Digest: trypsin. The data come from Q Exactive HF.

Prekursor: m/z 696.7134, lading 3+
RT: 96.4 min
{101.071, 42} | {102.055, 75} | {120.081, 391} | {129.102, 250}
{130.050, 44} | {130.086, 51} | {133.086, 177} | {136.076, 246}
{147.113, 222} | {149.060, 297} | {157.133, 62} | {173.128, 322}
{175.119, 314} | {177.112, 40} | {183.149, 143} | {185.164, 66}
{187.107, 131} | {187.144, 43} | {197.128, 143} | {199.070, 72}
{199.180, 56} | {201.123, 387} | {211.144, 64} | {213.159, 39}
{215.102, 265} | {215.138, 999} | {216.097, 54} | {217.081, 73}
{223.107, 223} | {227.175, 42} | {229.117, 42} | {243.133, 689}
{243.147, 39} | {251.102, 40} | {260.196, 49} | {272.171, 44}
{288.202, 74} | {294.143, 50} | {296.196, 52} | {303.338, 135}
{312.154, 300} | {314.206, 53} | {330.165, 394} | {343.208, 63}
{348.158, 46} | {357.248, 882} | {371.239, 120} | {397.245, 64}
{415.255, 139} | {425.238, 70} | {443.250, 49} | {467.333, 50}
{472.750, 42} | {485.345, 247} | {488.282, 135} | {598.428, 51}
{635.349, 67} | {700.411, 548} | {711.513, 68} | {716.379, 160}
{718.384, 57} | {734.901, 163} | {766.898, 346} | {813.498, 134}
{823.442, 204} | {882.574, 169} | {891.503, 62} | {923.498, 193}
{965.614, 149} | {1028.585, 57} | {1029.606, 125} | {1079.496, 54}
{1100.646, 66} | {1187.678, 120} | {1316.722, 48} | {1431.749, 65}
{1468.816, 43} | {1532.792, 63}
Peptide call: LQ(+0.98)SLLTDESAM(+15.99)GNILKPLK (very strong, 98%)
Modified residues: deamidation on Q2 and oxidation on M11
Calculated monoisotopic mass: 2087.1184 Da
Error: -0.0 ppm
Cleavages seen: 16 of 18
Precursor neutral mass: 2087.118 Da
Residues whose order the peaks leave open: L1-Q2, G12-N13
Assigned peaks: {"147.113": "y1+ +K", "260.196": "y2+ +L", "357.248": "y3+ +P", "485.345": "y4+ +K", "598.428": "y5+ +L", "711.513": "y6+ +I", "882.574": "y8+ +GN", "1029.606": "y9+ +M(+15.99)", "1100.646": "y10+ +A", "1187.678": "y11+ +S", "1316.722": "y12+ +E", "1431.749": "y13+ +D", "716.379": "y13++", "1532.792": "y14+ +T", "766.898": "y14++", "823.442": "y15++ +L", "923.498": "y17++ +SL", "243.133": "b2+ +LQ(+0.98)", "330.165": "b3+ +S", "443.250": "b4+ +L", "129.102": "y1-H2O+", "130.086": "y1-NH3+", "467.333": "y4-H2O+", "965.614": "y9-CH4SO+", "734.901": "y14-CH4SO++", "891.503": "y17-CH4SO++", "312.154": "b3-H2O+", "425.238": "b4-H2O+", "215.138": "a2+", "415.255": "a4+", "173.128": "int. SL-CO", "183.149": "int. PL-CO", "199.070": "int. Q(+0.98)S-H2O", "199.180": "int. LL-CO", "201.123": "int. SL", "211.144": "int. PL", "217.081": "int. Q(+0.98)S", "227.175": "int. LL", "296.196": "int. SLL-H2O", "314.206": "int. SLL", "102.055": "E immonium"}